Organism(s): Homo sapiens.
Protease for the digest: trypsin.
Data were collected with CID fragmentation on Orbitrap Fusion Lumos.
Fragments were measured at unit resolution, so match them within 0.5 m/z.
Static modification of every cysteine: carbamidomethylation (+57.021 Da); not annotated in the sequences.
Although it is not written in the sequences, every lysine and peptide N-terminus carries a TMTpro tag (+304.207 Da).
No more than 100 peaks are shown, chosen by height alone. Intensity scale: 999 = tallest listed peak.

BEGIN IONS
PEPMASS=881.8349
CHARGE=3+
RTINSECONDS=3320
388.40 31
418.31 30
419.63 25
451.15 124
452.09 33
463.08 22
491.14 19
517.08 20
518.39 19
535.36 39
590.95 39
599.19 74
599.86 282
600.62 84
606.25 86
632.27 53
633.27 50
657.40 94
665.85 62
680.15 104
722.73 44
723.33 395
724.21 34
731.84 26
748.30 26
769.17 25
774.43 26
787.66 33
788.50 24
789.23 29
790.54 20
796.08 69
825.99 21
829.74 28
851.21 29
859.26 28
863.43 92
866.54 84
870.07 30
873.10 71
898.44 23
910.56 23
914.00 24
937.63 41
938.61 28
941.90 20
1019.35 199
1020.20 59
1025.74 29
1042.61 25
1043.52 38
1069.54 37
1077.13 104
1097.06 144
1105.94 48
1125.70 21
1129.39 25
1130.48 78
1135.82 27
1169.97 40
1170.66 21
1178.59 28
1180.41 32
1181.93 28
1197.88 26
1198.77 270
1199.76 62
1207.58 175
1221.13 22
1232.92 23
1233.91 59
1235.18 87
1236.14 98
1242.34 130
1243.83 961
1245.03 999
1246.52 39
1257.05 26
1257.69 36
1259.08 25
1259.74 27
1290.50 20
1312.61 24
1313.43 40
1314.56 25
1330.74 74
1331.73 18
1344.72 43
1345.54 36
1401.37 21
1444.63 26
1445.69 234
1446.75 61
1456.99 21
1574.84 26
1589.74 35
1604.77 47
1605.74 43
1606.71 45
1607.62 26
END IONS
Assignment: WDYEKN[Deamidated]EWKK (confident)
Elemental formula: C99[13C]28H191N19[15N]8O32; Matched intensity: 33%; Bonds covered: 7 of 9; Protein match: Cytochrome c oxidase subunit 4 isoform 1, mitochondrial (COX4I1, P13073); Position in protein: 160-169; Neutral mass: 2642.483 Da; Order taken from the database: Y3-E4, W8-K9
What each peak is:
  451.15 y1
  452.09 y1 M+1
  491.14 b1
  599.86 y4^2
  606.25 b2
  665.85 b5^2
  680.15 y8^3
  723.33 b6^2
  866.54 y2-NH3
  898.44 b4
  1019.35 y8^2
  1069.54 y3
  1077.13 y9^2
  1097.06 b9^2
  1198.77 y4
  1199.76 y4 M+1
  1330.74 b5
  1331.73 b5 M+1
  1445.69 b6
  1446.75 b6 M+1
  1574.84 b7